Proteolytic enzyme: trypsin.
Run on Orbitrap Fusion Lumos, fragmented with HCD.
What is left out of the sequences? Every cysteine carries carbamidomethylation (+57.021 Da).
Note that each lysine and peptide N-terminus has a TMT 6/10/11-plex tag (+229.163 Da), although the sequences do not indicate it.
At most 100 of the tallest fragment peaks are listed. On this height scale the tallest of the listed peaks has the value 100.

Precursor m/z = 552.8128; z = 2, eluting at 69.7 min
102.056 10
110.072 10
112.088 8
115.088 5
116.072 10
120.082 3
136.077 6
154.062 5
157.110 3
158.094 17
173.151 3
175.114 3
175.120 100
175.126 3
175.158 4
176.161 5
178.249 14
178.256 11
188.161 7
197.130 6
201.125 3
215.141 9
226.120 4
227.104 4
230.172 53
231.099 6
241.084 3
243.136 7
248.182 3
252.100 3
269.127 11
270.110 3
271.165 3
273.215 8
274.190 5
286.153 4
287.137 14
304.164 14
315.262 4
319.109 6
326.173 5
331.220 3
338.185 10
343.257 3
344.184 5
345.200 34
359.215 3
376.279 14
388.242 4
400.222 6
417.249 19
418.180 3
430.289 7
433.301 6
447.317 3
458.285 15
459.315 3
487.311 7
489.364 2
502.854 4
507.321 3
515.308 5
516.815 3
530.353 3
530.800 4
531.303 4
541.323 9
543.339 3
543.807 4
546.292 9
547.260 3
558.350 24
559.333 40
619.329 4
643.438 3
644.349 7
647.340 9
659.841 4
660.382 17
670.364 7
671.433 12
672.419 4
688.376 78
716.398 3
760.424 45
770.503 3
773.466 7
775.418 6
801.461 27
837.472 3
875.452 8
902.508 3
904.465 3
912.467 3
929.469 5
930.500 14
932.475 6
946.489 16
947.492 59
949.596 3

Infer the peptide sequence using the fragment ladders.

The precursor sits at m/z 552.8128 with charge 2+, so the neutral mass is 1103.611 Da.

The y ions, taken from the C-terminus, build up from water plus a proton (19.018):
y1 175.120: +156.102 = R
y2 304.164: +129.044 = E
y3 417.249: +113.085 = L/I
y4 546.292: +129.043 = E
y5 647.340: +101.048 = T
y6 760.424: +113.084 = L/I
The gap from the last y ion to the whole peptide (MH+) is 344.19, which corresponds to D with the terminal +229.16

b series, reading in from the N-terminus, initial value a proton (1.007):
b1 345.200: +344.193 = D with the terminal +229.16
b2 458.285: +113.085 = L/I
b3 559.333: +101.048 = T
b4 688.376: +129.043 = E
b5 801.461: +113.085 = L/I
b6 930.500: +129.039 = E
Remainder from the last b ion to MH+ minus water: 156.11 = R

DLTEIER is the matched peptide, and its calculated mass is 1103.603 Da. Caveat: nothing in these steps tells L from I.

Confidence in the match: very high
Matched peaks:
y1 +R 175.120
y2 +E 304.164
y3 +I 417.249
y4 +E 546.292
y5 +T 647.340
y6 +L 760.424
b1 +D 345.200
b2 +L 458.285
b3 +T 559.333
b4 +E 688.376
b5 +I 801.461
b6 +E 930.500
y1-H2O 157.110
y1-NH3 158.094
y2-H2O 286.153
y2-NH3 287.137
y3-NH3 400.222
b3-H2O 541.323
b4-H2O 670.364
a2 430.289
a4 660.382
a5 773.466
a6 902.508
prec-H2O^2 543.807
internal LT-H2O 197.130
internal LT 215.141
internal TE 231.099
internal EI 243.136
internal LTE-H2O 326.173
internal LTE 344.184
imm(E) 102.056
imm(R-NH3) 112.088
whole tag 230.172